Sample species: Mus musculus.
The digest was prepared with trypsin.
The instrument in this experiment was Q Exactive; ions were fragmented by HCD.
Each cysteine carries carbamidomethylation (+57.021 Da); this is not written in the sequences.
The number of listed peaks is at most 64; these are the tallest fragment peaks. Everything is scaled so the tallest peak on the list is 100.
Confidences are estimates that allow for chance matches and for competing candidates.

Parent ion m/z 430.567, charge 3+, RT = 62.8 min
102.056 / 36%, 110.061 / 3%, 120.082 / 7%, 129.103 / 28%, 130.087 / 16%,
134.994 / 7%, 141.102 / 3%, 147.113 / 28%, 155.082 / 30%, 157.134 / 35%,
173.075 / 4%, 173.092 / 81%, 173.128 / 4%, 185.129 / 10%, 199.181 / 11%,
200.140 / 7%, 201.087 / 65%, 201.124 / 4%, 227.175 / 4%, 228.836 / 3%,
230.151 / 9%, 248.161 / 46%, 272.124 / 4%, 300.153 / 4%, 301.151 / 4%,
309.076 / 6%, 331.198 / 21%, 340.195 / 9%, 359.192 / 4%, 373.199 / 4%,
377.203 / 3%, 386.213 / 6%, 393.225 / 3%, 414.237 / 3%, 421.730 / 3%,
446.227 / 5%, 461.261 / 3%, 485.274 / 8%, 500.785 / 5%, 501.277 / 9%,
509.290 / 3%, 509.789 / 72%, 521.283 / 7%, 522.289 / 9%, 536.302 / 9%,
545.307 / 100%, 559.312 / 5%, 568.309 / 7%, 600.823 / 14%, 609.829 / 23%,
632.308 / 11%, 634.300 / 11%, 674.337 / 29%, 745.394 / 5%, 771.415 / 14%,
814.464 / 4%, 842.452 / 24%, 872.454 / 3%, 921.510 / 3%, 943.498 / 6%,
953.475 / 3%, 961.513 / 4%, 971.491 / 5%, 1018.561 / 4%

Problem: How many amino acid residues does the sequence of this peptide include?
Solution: Residue count: 11.

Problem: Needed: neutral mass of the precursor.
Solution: First m/z − 1.00728, then × 3: 1288.679 Da.

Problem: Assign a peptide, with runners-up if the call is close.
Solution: AEAPLRQFETK, confident, 99%

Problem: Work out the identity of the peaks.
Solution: {"immonium E": 102.056, "immonium F": 120.082, "y1-H2O": 129.103, "y1-NH3": 130.087, "y1": 147.113, "a2": 173.092, "b2": 201.087, "y2-H2O": 230.151, "y2": 248.161, "b3": 272.124, "y8^3": 340.195, "y3-H2O": 359.192, "y3": 377.203, "y7^2": 461.261, "y8-H2O^2": 500.785, "y8-NH3^2": 501.277, "y8^2": 509.789, "y9-H2O^2": 536.302, "y9^2": 545.307, "y10-H2O^2": 600.823, "y10^2": 609.829, "PLRQFE internal": 771.415, "y7": 921.510, "y8": 1018.561}
Likely also present: ALDLDPSK, charge 2, m/z 429.73; its peaks: b2 185.129, b3 300.153, y3 331.198, y4 446.227, y5 559.312, y6 674.337